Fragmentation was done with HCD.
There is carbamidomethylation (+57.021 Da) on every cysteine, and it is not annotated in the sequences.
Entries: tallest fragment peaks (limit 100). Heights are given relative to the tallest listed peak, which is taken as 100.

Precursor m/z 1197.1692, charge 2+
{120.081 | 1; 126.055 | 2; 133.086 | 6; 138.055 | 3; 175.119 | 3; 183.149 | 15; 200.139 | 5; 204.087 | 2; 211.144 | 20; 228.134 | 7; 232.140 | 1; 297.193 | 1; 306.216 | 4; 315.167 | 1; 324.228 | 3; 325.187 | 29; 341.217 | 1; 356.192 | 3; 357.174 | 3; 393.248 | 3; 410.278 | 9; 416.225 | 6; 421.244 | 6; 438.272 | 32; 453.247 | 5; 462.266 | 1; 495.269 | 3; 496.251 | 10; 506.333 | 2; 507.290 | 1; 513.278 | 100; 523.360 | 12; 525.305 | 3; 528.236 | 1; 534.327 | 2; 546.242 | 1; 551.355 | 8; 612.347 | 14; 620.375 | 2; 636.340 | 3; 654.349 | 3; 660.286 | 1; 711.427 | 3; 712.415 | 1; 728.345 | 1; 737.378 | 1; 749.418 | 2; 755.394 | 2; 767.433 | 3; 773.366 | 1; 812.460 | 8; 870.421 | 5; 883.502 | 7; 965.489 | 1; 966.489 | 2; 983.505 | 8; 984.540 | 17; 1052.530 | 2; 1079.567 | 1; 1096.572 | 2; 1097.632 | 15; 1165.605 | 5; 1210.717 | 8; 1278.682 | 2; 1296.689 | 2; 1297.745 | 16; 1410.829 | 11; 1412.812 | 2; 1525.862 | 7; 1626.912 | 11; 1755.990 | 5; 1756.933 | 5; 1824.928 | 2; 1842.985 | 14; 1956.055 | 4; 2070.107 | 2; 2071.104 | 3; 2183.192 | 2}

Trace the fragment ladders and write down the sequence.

Precursor at m/z 1197.1692 and 2+, hence neutral mass 2392.324 Da.

Here is the y series, read from the C-terminus and starting from water plus a proton (19.018):
y1 175.119: +156.101 = R
y2 232.140: +57.021 = G
y4 416.225: +184.085 = possibly P + S
y5 513.278: +97.053 = P
y6 612.347: +99.069 = V
y8 812.460: +200.113 = possibly L/I + S, or T + V
y9 883.502: +71.042 = A
y10 984.540: +101.038 = T
y11 1097.632: +113.092 = L/I
y12 1210.717: +113.085 = L/I
y13 1297.745: +87.028 = S
y14 1410.829: +113.084 = L/I
y15 1525.862: +115.033 = D
y16 1626.912: +101.050 = T
y18 1842.985: +216.073 = possibly D + T, or E + S
y19 1956.055: +113.070 = L/I
y20 2070.107: +114.052 = N
y21 2183.192: +113.085 = L/I
Subtracting the last y ion from MH+: 210.14 = possibly L/I + P

b fragments, read from the N-terminus, starting with one proton (1.007):
b2 211.144: +210.137 = possibly L/I + P
b3 324.228: +113.084 = L/I
b4 438.272: +114.044 = N
b5 551.355: +113.083 = L/I
b7 767.433: +216.078 = possibly D + T, or E + S
b9 983.505: +216.072 = possibly D + T, or E + S

Reading, N- to C-terminus: <gap 210.137>LNL<gap 216.078>TDLSLLTA<gap 200.113>VP<gap 184.085>GR (unresolved stretches are given as masses). Read L as L or I.

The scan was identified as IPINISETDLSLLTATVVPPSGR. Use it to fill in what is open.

- IP: calculated 210.137, observed 210.137
- SE: calculated 216.075, observed 216.078
- TV: calculated 200.116, observed 200.113
- PS: calculated 184.085, observed 184.085
Its calculated mass is 2392.321 Da, and the precursor gives 2392.324.

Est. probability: 99%
Peak identities:
175.119 y1
183.149 a2
200.139 int(IN-CO)
211.144 b2
228.134 int(IN)
232.140 y2
306.216 b3-H2O
315.167 int(NIS)
324.228 b3
325.187 int(PIN)
341.217 int(INI)
393.248 int(VVPP)
410.278 a4
416.225 y4
421.244 b4-NH3
438.272 b4
495.269 y5-H2O
496.251 y5-NH3
513.278 y5
523.360 a5
525.305 int(PINIS)
534.327 b5-NH3
551.355 b5
612.347 y6
620.375 b6-H2O
654.349 int(PINISE)
749.418 b7-H2O
767.433 b7
812.460 y8
883.502 y9
965.489 b9-H2O
966.489 b9-NH3
983.505 b9
984.540 y10
1079.567 b10-NH3
1097.632 y11
1165.605 b11-H2O
1210.717 y12
1278.682 b12-H2O
1297.745 y13
1410.829 y14
1525.862 y15
1626.912 y16
1842.985 y18
1956.055 y19
2070.107 y20
2071.104 y20 isotope
2183.192 y21